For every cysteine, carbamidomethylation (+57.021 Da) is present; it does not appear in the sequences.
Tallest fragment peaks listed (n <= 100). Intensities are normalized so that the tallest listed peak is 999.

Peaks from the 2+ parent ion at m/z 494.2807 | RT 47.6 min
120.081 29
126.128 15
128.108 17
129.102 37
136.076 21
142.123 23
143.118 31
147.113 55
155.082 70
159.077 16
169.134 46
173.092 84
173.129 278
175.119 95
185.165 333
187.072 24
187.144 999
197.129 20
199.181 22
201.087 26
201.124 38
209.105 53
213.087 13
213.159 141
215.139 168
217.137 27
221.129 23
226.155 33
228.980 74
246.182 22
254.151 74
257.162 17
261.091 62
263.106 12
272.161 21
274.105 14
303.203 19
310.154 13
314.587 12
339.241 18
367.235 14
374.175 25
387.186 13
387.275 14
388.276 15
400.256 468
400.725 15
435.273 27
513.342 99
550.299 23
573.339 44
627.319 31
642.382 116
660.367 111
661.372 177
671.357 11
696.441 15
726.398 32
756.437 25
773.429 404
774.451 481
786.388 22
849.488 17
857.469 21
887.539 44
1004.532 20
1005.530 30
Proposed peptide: TLMEIPGVK, 0.99
Formula: C44H78N10O13S; Calculated monoisotopic mass: 986.5471 Da; Precursor mass error: -0.2 ppm; Share of listed intensity explained: 49%; Bond coverage: 7 of 8; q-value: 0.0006; Observed mass: 986.547 Da; Order not fixed by the main ion series: T1-L2
Assignments: 147.113 -> y1, 246.182 -> y2, 303.203 -> y3, 400.256 -> y4, 513.342 -> y5, 642.382 -> y6, 773.429 -> y7, 215.139 -> b2, 129.102 -> y1-H2O, 197.129 -> b2-H2O, 187.144 -> a2, 155.082 -> int PG, 254.151 -> int PGV, 261.091 -> int ME, 367.235 -> int IPGV, 374.175 -> int LME
Likely interfering peptide: SIAEGETAHAFGHLDFIR (4+), giving 175.119 -> y1, 201.124 -> b2, 272.161 -> b3, 435.273 -> y3, 550.299 -> y4, 857.469 -> y7, 1004.532 -> y8

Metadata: Sample details: organism: Metallosphaera javensis; material: whole cells; treatment: none (host monoculture). The sample was digested using trypsin. Spectra were recorded on Orbitrap Exploris 480 using HCD fragmentation.